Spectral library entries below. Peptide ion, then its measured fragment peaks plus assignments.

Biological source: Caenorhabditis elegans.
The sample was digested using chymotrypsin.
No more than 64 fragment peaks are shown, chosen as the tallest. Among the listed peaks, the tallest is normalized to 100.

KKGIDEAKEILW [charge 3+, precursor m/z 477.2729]
MZ 129.1022 INT 25 b2^2
MZ 130.0652 INT 3
MZ 132.1019 INT 2
MZ 136.0757 INT 4
MZ 146.0600 INT 9
MZ 157.1337 INT 3
MZ 159.0764 INT 3
MZ 159.0916 INT 21 immonium W
MZ 166.0863 INT 3
MZ 173.1286 INT 3
MZ 182.0811 INT 2
MZ 183.1492 INT 2
MZ 185.0922 INT 2
MZ 185.1281 INT 2
MZ 188.0706 INT 100
MZ 195.1132 INT 2
MZ 197.1286 INT 4
MZ 197.1649 INT 3
MZ 199.1078 INT 3
MZ 199.1803 INT 3
MZ 200.1396 INT 2 AK internal
MZ 205.0972 INT 36 y1
MZ 213.0870 INT 5
MZ 215.1392 INT 5 EI-28 internal
MZ 227.1026 INT 4
MZ 240.1341 INT 2
MZ 240.1707 INT 2 b2-17
MZ 243.1340 INT 3 EI internal
MZ 245.0768 INT 3 DE internal
MZ 257.1971 INT 4 b2
MZ 263.1395 INT 3
MZ 273.1636 INT 3
MZ 284.1606 INT 4
MZ 292.1295 INT 4
MZ 318.1817 INT 5 y2
MZ 328.1144 INT 5
MZ 346.1248 INT 3
MZ 371.2293 INT 3 KEI internal
MZ 387.1889 INT 4
MZ 427.3033 INT 2 b4
MZ 435.7567 INT 3 b8^2
MZ 482.7595 INT 3
MZ 486.2809 INT 2
MZ 492.3019 INT 2
MZ 515.2837 INT 2
MZ 613.3630 INT 2 b11^2
MZ 614.3158 INT 4
MZ 653.3658 INT 2 b6-18
MZ 671.3741 INT 4 b6
MZ 725.3489 INT 6
MZ 742.4133 INT 10 b7
MZ 743.3538 INT 3
MZ 759.4382 INT 7 y6
MZ 853.4474 INT 2
MZ 856.4415 INT 4
MZ 870.5061 INT 7 b8
MZ 981.5388 INT 10 b9-18
MZ 984.5406 INT 3
MZ 999.5508 INT 17 b9
MZ 1067.6123 INT 4
MZ 1083.6531 INT 5
MZ 1094.6279 INT 2 b10-18
MZ 1112.6337 INT 13 b10
MZ 1197.7236 INT 5
Reliability: confident, 99%

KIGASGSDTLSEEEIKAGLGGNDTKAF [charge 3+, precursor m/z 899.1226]
MZ 197.1647 INT 18
MZ 225.0982 INT 28
MZ 227.1031 INT 13
MZ 229.1548 INT 64
MZ 231.0972 INT 13
MZ 242.1866 INT 14 b2
MZ 253.0935 INT 84
MZ 259.0748 INT 26
MZ 259.0912 INT 13
MZ 277.0869 INT 13
MZ 313.1217 INT 26
MZ 324.1667 INT 15
MZ 336.1309 INT 67
MZ 354.1414 INT 100
MZ 365.2188 INT 15 y3
MZ 370.2466 INT 15 b4
MZ 388.1160 INT 11
MZ 439.1958 INT 29
MZ 439.2300 INT 16
MZ 449.2155 INT 84
MZ 467.2256 INT 78
MZ 474.2263 INT 14
MZ 524.2836 INT 13
MZ 548.2851 INT 31
MZ 552.2794 INT 48
MZ 566.2947 INT 77
MZ 633.3344 INT 11
MZ 651.3481 INT 47
MZ 677.3258 INT 23 y6-18
MZ 690.3179 INT 13
MZ 695.3380 INT 62 y6
MZ 698.3726 INT 12
MZ 713.3613 INT 11
MZ 716.3538 INT 22 b8
MZ 750.4166 INT 21
MZ 796.3961 INT 12
MZ 800.4310 INT 13
MZ 803.4504 INT 17
MZ 809.3843 INT 13 y8
MZ 814.4086 INT 25 b16-18^2
MZ 817.4098 INT 32 b9
MZ 835.4272 INT 19
MZ 844.4205 INT 16
MZ 867.4375 INT 18
MZ 871.4992 INT 57
MZ 881.4171 INT 22
MZ 885.4471 INT 13
MZ 887.4568 INT 13 b18^2
MZ 926.5457 INT 23
MZ 930.4901 INT 42 b10
MZ 954.5423 INT 24
MZ 979.4893 INT 18 y10
MZ 999.5128 INT 14 b11-18
MZ 1017.5235 INT 15 b11
MZ 1050.5277 INT 35 y11
MZ 1146.5638 INT 12 b12
MZ 1178.6182 INT 30 y12
MZ 1227.5911 INT 17 y25^2
MZ 1249.6541 INT 12
MZ 1275.6006 INT 15 b13
MZ 1404.6487 INT 61 b14
MZ 1417.7775 INT 13
MZ 1517.7327 INT 32 b15
MZ 2230.0879 INT 32 b23
Reliability: confident, 99%

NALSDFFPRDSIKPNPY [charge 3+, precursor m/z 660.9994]
MZ 158.0922 INT 34 a2
MZ 166.0861 INT 3
MZ 173.1284 INT 5 LS-28 internal
MZ 182.0815 INT 3 y1
MZ 183.1489 INT 9
MZ 186.0871 INT 26 b2
MZ 201.1233 INT 5 LS internal
MZ 211.1443 INT 5
MZ 212.1029 INT 17 PN internal
MZ 215.1393 INT 5
MZ 225.0981 INT 6
MZ 228.1342 INT 3
MZ 235.1071 INT 3
MZ 240.1342 INT 9
MZ 254.1500 INT 3
MZ 279.1339 INT 100 y2
MZ 282.1442 INT 4 b3-17
MZ 295.1763 INT 4
MZ 298.1768 INT 4
MZ 299.1714 INT 11 b3
MZ 316.1499 INT 6 LSD internal
MZ 350.1349 INT 6 SDF internal
MZ 398.2041 INT 4
MZ 490.2299 INT 11 y4
MZ 583.0010 INT 5
MZ 601.0124 INT 13
MZ 618.3223 INT 6 y5
MZ 694.3406 INT 3
MZ 697.4014 INT 5 PRDSIK internal
MZ 750.3609 INT 3
MZ 818.2947 INT 4
MZ 833.4121 INT 3
MZ 889.9551 INT 3
MZ 891.4667 INT 7
MZ 902.4093 INT 5
MZ 908.4984 INT 5
MZ 934.4755 INT 4
MZ 939.4710 INT 4
MZ 952.4177 INT 4
MZ 991.5372 INT 10
MZ 1037.5049 INT 5
MZ 1038.5286 INT 3
MZ 1065.5039 INT 6
MZ 1082.5269 INT 9
MZ 1106.5674 INT 6
MZ 1169.5968 INT 4 y10-17
MZ 1178.5901 INT 3
MZ 1186.6195 INT 6 y10
MZ 1193.5970 INT 16
MZ 1202.6373 INT 4
MZ 1276.6384 INT 4
MZ 1290.6603 INT 4
MZ 1306.6841 INT 17
MZ 1333.6967 INT 6 y11
MZ 1359.6714 INT 4
MZ 1377.7166 INT 3
MZ 1387.6772 INT 10
MZ 1404.6971 INT 6
MZ 1472.7488 INT 4
MZ 1480.7611 INT 12 y12
MZ 1501.7510 INT 4
MZ 1517.7786 INT 7
MZ 1682.8239 INT 15 y14
MZ 1795.9093 INT 10 y15
Reliability: confident, 99%

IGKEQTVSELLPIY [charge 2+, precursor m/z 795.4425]
MZ 169.0972 INT 7
MZ 174.0551 INT 5
MZ 182.0814 INT 3 y1
MZ 183.1399 INT 5
MZ 183.1494 INT 100
MZ 185.1649 INT 8
MZ 197.1287 INT 5
MZ 211.1444 INT 71
MZ 213.1602 INT 4
MZ 217.0816 INT 6
MZ 243.1344 INT 7
MZ 259.1405 INT 3
MZ 282.1812 INT 3 b3-17
MZ 295.1653 INT 16 y2
MZ 302.1505 INT 13
MZ 307.2017 INT 3
MZ 312.1567 INT 3 SEL-18 internal
MZ 327.9669 INT 3
MZ 330.1666 INT 9 SEL internal
MZ 392.2184 INT 49 y3
MZ 425.1501 INT 4
MZ 428.2487 INT 4 b4
MZ 432.1878 INT 8
MZ 440.2148 INT 6
MZ 462.4931 INT 3
MZ 466.1569 INT 3
MZ 472.7584 INT 5
MZ 484.1687 INT 5
MZ 486.7550 INT 3 b9^2
MZ 499.1576 INT 6
MZ 505.3024 INT 3 y4
MZ 512.2733 INT 3
MZ 529.2988 INT 3
MZ 534.2901 INT 3 b10-18^2
MZ 537.2228 INT 5
MZ 556.3096 INT 6 b5
MZ 583.2359 INT 3
MZ 585.8394 INT 3
MZ 639.3492 INT 3 b6-18
MZ 643.3427 INT 4
MZ 654.4172 INT 3
MZ 657.3565 INT 6 b6
MZ 666.2677 INT 11
MZ 732.8022 INT 3
MZ 733.3322 INT 4
MZ 737.3047 INT 9
MZ 738.4156 INT 7 b7-18
MZ 756.4223 INT 10 b7
MZ 806.4788 INT 3
MZ 843.4580 INT 5 b8
MZ 851.4979 INT 6
MZ 869.5120 INT 4
MZ 954.4852 INT 7 b9-18
MZ 972.4972 INT 17 b9
MZ 1040.5625 INT 5
MZ 1049.5619 INT 3
MZ 1057.5854 INT 3 a10
MZ 1067.5735 INT 10 b10-18
MZ 1085.5797 INT 29 b10
MZ 1162.6409 INT 3 y10
MZ 1180.6525 INT 10 b11-18
MZ 1182.6373 INT 3
MZ 1198.6652 INT 18 b11
MZ 1256.6830 INT 5
Reliability: confident, 99%